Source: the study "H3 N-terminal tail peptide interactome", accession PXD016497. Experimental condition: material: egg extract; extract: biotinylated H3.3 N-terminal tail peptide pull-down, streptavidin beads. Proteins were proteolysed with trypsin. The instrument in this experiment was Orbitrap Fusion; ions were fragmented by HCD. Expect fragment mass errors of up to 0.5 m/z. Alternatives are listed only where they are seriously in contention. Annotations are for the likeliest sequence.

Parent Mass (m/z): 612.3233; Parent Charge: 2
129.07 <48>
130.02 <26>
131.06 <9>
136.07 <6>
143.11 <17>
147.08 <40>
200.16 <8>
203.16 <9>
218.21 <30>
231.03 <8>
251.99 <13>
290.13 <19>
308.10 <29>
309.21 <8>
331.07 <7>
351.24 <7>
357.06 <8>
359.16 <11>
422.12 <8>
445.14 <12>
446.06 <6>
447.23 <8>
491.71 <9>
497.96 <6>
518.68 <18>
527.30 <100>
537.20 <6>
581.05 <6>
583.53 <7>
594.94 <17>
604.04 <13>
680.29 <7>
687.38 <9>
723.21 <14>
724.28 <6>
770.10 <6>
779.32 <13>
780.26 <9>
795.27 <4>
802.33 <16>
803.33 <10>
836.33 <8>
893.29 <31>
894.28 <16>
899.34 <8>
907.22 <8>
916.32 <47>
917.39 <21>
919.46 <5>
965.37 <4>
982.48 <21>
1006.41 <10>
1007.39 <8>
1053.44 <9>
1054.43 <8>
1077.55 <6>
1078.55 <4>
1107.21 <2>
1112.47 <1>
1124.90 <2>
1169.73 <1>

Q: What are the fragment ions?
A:
129.07 y1-H2O+
143.11 a2+
147.08 y1+
200.16 y2-H2O+
218.21 y2+
290.13 b3-H2O+
308.10 b3+
331.07 y3+
422.12 b4+
445.14 y4+
447.23 b8++
527.30 y9++
537.20 b5+
687.38 y6+
779.32 b7+
802.33 y7+
803.33 y7+ 13C
893.29 b8+
894.28 b8+ 13C
899.34 y8-NH3+
916.32 y8+
917.39 y8+ 13C
1006.41 b9+
1053.44 y9+
1077.55 b10+
1078.55 b10+ 13C

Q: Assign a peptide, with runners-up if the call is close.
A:
* GIHNDLENLAK | high

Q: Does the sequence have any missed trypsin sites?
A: None.

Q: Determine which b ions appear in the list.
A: b3, b4, b5, b7, b8, b9 and b10.

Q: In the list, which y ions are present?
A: y1, y2, y3, y4, y6, y7, y8 and y9.

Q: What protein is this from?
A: TRPM8 channel-associated factor homolog (LOC108711268, A0A1L8GZZ1), residues 297 to 307.